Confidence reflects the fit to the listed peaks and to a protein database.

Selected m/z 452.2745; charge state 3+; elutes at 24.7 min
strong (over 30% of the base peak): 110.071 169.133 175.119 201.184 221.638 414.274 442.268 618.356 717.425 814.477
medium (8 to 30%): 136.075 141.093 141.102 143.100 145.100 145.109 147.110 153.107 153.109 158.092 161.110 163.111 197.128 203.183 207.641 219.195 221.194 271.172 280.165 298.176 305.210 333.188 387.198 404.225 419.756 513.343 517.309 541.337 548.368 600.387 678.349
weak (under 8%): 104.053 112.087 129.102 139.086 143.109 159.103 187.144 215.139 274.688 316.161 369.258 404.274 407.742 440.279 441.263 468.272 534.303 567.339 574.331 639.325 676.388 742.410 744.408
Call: (itraq8)-HVPVTIAGTR (high)
Calculated mass: 1353.8035 Da
Mass error: -1.4 ppm
Share of listed intensity explained: 68%
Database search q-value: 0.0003
Neutral mass: 1353.802 Da
Residues the ladder does not order: G8-T9
What each peak is: imm(H) 110.071, imm(R-17) 112.087, y1-17 158.092, internal-VP-28 169.133, y1 175.119, internal-TI-28 187.144, internal-VP 197.128, internal-TI 215.139, b1^2 221.638, b2^2 271.172, internal-PVT-18 280.165, internal-PVT 298.176, tag ion 305.210, y3-17 316.161, y3 333.188, y4-17 387.198, y4 404.225, y8^2 407.742, a1 414.274, b5^2 419.756, b1 442.268, a2 513.343, y5 517.309, b2 541.337, y6 618.356, y7 717.425, y8 814.477

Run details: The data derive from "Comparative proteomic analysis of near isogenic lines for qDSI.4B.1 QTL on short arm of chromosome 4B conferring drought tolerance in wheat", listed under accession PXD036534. The biological source of the sample is Triticum aestivum. Sample details: strain: near-isogenic line pair qDSI.4B.1-8; material: flag leaf; time: 7 days after anthesis; fraction: 8. The proteins underwent trypsin digestion. Data were collected on Q Exactive HF.